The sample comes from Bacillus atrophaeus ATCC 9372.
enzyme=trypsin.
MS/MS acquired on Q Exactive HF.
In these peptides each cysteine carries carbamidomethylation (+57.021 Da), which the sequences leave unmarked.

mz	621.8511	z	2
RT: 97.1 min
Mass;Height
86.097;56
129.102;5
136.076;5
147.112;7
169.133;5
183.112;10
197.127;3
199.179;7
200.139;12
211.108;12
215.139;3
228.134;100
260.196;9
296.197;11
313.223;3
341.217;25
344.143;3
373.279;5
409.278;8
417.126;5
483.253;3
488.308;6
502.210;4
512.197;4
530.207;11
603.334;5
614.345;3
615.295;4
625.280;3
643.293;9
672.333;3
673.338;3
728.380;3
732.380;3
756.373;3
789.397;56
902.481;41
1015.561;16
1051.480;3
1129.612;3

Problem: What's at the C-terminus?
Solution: Residue: lysine (K).

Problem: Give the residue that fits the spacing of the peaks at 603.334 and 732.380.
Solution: The gap is 129.046, which matches glutamate (E), residue mass 129.043.

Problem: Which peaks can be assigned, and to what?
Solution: 147.112 (y(1)), 260.196 (y(2)), 373.279 (y(3)), 488.308 (y(4)), 603.334 (y(5)), 732.380 (y(6)), 789.397 (y(7)), 902.481 (y(8)), 1015.561 (y(9)), 1129.612 (y(10)), 228.134 (b(2)), 341.217 (b(3)), 129.102 (y(1)-H2O), 211.108 (b(2)-NH3), 200.139 (a(2)), 313.223 (a(3)), 344.143 (internal-DDI), 417.126 (internal-GEDD), 86.097 (imm L/I)

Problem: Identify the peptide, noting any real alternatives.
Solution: LNIIGEDDIIK 0.99

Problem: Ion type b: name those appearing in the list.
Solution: b2 and b3.